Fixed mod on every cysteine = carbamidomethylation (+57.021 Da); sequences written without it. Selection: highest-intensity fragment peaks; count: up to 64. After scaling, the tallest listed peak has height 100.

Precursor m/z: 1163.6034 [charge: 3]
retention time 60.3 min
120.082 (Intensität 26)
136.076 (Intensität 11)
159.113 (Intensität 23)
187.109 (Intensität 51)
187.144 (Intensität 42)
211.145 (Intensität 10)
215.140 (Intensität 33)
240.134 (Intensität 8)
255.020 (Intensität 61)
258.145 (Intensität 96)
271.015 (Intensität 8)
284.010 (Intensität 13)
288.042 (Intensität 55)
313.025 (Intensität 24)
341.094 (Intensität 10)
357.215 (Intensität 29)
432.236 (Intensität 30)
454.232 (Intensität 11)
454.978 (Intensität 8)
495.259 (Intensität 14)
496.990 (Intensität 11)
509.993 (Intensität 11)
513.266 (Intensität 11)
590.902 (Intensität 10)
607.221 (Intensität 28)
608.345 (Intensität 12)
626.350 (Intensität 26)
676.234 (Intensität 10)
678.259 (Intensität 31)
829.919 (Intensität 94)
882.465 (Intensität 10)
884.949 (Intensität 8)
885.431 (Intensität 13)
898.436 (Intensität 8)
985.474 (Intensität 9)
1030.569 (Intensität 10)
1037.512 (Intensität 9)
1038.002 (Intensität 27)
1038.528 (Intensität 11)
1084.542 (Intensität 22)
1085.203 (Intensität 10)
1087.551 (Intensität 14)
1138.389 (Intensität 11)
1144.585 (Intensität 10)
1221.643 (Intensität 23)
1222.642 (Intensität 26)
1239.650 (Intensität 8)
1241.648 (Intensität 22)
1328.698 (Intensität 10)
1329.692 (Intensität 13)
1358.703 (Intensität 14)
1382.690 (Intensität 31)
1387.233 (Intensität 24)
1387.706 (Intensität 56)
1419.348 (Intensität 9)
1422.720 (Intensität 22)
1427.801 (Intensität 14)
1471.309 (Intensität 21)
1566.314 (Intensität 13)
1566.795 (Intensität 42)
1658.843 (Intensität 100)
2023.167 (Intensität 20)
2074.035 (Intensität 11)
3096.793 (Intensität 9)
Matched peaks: {"432.236": "y3 +WAR", "882.465": "y7", "1221.643": "y10 +PLE", "1658.843": "y15", "829.919": "y15++", "2074.035": "y18 +TWQ", "1037.512": "y18++", "1358.703": "y24++", "1422.720": "y26++ +AG", "1566.314": "y29++ +SSI", "187.109": "b2 +SV", "258.145": "b3 +A", "357.215": "b4 +V", "884.949": "y16-H2O++", "885.431": "y16-NH3++", "240.134": "b3-H2O", "513.266": "b6-H2O", "626.350": "b7-H2O", "159.113": "a2", "211.145": "internal PL", "1222.642": "y10 iso1"}
Match: SVAVSSIAGSTELLVTWQPGPGEPLEHVVDWAR via the M+1 peak (85%); else anything else (15%)
Molecular formula: C157H243N41O49; Calculated monoisotopic mass: 3486.7783 Da; Intensity explained: 43%; Bond coverage: 10 of 32; Protein: Interleukin-27 receptor subunit alpha (IL27RA, Q6UWB1); Observed mass: 3487.788 Da (M+1 peak); Order taken from the database: S1-V2, S5-I7, A8-G9, S10-V15, T16-Q18, P19-E23, P24-E26, H27-D30, W31-R33

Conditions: The biological material was derived from Homo sapiens. Digestion: trypsin. Precursors were fragmented using HCD.